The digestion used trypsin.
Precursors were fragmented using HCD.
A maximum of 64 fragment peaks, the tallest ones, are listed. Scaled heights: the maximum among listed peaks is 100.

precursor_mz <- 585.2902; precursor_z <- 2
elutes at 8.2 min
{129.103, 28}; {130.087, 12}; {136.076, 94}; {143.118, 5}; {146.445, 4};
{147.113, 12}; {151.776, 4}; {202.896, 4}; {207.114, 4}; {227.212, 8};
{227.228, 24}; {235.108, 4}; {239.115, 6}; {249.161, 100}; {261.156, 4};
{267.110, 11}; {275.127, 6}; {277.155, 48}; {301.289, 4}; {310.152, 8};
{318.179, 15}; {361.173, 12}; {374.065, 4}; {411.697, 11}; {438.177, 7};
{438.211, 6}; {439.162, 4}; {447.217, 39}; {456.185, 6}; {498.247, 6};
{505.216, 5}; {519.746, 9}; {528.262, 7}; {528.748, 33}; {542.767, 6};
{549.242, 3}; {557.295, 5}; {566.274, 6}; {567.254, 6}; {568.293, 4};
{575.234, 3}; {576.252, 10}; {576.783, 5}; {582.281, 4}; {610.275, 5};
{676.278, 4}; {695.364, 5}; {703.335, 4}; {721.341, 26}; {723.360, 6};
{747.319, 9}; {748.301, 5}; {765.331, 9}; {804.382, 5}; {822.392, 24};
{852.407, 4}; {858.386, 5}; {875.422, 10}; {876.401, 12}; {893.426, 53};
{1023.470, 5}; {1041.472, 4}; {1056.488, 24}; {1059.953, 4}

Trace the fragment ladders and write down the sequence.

The precursor at m/z 585.2902, charge 2+, has a neutral mass of 1168.566 Da.

We read the y series from the C-terminus, starting from water plus a proton (19.018):
y1 147.113: +128.095 = K
y2 261.156: +114.043 = N
y3 318.179: +57.023 = G
y4 447.217: +129.038 = E
y6 721.341: +274.124 = a gap consistent with H + H
y7 822.392: +101.051 = T
y8 893.426: +71.034 = A
y9 1056.488: +163.062 = Y
Beyond the last y ion, up to the whole peptide (MH+): 113.09 = L/I

b ions: N-terminus first, starting mass one proton (1.007):
b2 277.155: +276.148 = possibly L/I + Y (order not shown)
b? 723.360: +446.205 = a stretch of undetermined residues
b? 852.407: +129.047 = E
b? 1023.470: +171.063 = possibly G + N (order not shown)
The last b ion falls 128.09 short of MH+ minus water, which corresponds to K

These singly charged ions give only part of the sequence: LYAT(274.124 Da)EGNK. I and L are not distinguished.

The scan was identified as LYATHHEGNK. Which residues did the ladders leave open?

274.124: HH, 274.118 by calculation
The whole peptide comes to 1168.563 Da, against 1168.566 measured.

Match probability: 99%
Marked peaks: 129.103 -> y1-H2O; 130.087 -> y1-NH3; 136.076 -> Y immonium; 147.113 -> y1; 207.114 -> internal YA-CO; 235.108 -> internal YA; 239.115 -> internal TH; 249.161 -> a2; 261.156 -> y2; 267.110 -> internal HE; 275.127 -> internal HH; 277.155 -> b2; 310.152 -> internal ATH; 318.179 -> y3; 361.173 -> y6^2; 411.697 -> y7^2; 438.177 -> internal HEGN; 438.211 -> y8-H2O^2; 447.217 -> y4; 505.216 -> internal THHE; 519.746 -> y9-H2O^2; 528.748 -> y9^2; 566.274 -> y5-H2O; 567.254 -> y5-NH3; 568.293 -> b5-H2O; 576.783 -> precursor-NH3^2; 695.364 -> a6; 703.335 -> y6-H2O; 721.341 -> y6; 723.360 -> b6; 804.382 -> y7-H2O; 822.392 -> y7; 852.407 -> b7; 875.422 -> y8-H2O; 876.401 -> y8-NH3; 893.426 -> y8; 1023.470 -> b9; 1056.488 -> y9